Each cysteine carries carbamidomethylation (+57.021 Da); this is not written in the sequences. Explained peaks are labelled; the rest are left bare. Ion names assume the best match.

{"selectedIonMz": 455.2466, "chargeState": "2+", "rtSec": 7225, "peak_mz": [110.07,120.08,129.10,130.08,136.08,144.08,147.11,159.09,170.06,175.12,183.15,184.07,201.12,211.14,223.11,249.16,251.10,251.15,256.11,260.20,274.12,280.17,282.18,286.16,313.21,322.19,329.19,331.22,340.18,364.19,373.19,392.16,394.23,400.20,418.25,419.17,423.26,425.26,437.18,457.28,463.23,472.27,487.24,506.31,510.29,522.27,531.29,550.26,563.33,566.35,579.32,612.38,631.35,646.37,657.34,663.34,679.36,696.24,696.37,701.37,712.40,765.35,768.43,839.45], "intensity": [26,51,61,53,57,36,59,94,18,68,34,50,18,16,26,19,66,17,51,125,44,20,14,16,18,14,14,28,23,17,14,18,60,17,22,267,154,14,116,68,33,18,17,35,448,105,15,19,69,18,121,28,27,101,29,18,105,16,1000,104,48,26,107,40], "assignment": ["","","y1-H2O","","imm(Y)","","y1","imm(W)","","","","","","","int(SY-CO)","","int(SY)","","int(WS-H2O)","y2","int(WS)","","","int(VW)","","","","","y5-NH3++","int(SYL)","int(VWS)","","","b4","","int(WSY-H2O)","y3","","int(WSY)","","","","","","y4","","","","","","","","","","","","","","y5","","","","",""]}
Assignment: GGVWSYLK
Conf.: 99%
Mods: none; Molecular formula: C44H64N10O11; Intensity explained: 60%; Bond coverage: 5 of 7; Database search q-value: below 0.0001; Order taken from the database: G1-V3

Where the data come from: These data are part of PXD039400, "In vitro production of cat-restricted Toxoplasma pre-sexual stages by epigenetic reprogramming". The study's record names Homo sapiens and Toxoplasma gondii RH. Conditions of this sample: strain: RH AP2XII-1 mAID / AP2XI-2 mAID; material: infected human foreskin fibroblast cells; genotype: AP2XII-1 and AP2XI-2 conditional double knockdown (auxin-inducible degron); treatment: indole-3-acetic acid (AP2 depletion); time: 48 h; medium: DMEM with 10% fetal bovine serum. Proteolysis: trypsin. Spectra were acquired on Q Exactive HF.